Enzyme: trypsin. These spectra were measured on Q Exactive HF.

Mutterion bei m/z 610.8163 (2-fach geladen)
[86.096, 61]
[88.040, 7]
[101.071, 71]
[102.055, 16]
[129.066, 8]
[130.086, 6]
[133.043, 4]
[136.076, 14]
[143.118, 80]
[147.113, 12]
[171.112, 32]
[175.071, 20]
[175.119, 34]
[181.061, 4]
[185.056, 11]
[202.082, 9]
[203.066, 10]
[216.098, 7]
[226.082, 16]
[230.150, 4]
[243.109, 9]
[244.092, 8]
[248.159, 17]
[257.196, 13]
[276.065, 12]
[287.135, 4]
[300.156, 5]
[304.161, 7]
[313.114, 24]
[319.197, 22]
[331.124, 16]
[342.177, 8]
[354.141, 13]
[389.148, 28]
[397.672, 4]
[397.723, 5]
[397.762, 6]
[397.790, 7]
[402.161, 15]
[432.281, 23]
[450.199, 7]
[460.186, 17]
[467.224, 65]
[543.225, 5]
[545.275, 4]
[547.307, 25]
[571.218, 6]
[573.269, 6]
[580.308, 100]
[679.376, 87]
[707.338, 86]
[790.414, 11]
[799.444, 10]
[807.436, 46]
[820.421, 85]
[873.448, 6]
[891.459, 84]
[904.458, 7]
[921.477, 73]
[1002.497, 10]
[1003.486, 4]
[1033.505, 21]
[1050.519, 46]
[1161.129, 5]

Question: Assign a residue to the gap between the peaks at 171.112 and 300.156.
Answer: The step is 129.044; glutamate (E) has residue mass 129.043 and matches it.

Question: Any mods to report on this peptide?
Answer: Negative.

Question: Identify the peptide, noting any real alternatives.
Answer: GLENQVIYER (firm, 99%)

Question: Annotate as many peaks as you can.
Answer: 86.096 is imm L/I; 101.071 is imm Q; 102.055 is imm E; 136.076 is imm Y; 143.118 is a2; 171.112 is b2; 175.119 is y1; 216.098 is int. EN-CO; 226.082 is int. EN-H2O; 243.109 is int. NQ; 244.092 is int. EN; 287.135 is y2-NH3; 300.156 is b3; 304.161 is y2; 342.177 is int. NQV; 450.199 is y3-NH3; 467.224 is y3; 580.308 is y4; 679.376 is y5; 790.414 is y6-NH3; 807.436 is y6; 904.458 is y7-NH3; 921.477 is y7; 1050.519 is y8
Apparently also in the isolation window: DSQALC[+57.0215]DLATK, charge 2, m/z 611.29; its peaks: 147.113 is y1; 203.066 is b2; 248.159 is y2; 319.197 is y3; 331.124 is b3; 402.161 is b4; 432.281 is y4; 547.307 is y5; 707.338 is y6; 820.421 is y7; 891.459 is y8